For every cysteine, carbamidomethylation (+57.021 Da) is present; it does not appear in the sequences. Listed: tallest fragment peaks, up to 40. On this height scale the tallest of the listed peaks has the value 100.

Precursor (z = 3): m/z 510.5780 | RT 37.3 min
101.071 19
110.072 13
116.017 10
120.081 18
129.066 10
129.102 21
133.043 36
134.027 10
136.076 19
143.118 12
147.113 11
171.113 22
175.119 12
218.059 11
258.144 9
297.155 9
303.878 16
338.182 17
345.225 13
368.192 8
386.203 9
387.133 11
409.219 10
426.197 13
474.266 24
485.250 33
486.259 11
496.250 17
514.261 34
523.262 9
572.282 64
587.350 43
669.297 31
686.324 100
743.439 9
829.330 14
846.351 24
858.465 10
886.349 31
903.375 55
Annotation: 338.182 y2 +RY, 485.250 y3 +F, 572.282 y4 +S, 686.324 y5 +N, 846.351 y6 +C, 903.375 y7 +G, 171.113 b2 +IG, 514.261 b6, 669.297 y5-NH3, 829.330 y6-NH3, 886.349 y7-NH3, 496.250 b6-H2O, 143.118 a2, 129.066 int GA, 218.059 int GC, 258.144 int SGL, 386.203 int QSGL, 101.071 Imm-Q, 120.081 Imm-F, 133.043 Imm-C(cam), 136.076 Imm-Y
Putative peptide: IGAQSGLGCNSFRY
ID confidence: firm
Runners-up: none
Chemical formula: C65H100N20O21S | Calculated mass: 1528.7093 Da | Bond coverage: 8 of 13 | Source protein: Natriuretic peptides A (NPPA, P01160) | Measured neutral mass: 1528.712 Da | Residues the ladder does not order: I1-G2, A3-G6, R13-Y14

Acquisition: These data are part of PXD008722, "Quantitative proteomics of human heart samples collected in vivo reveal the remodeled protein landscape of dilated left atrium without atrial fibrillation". Sample from Homo sapiens. enzyme=trypsin. Fragment spectra were generated by HCD and measured on Q Exactive.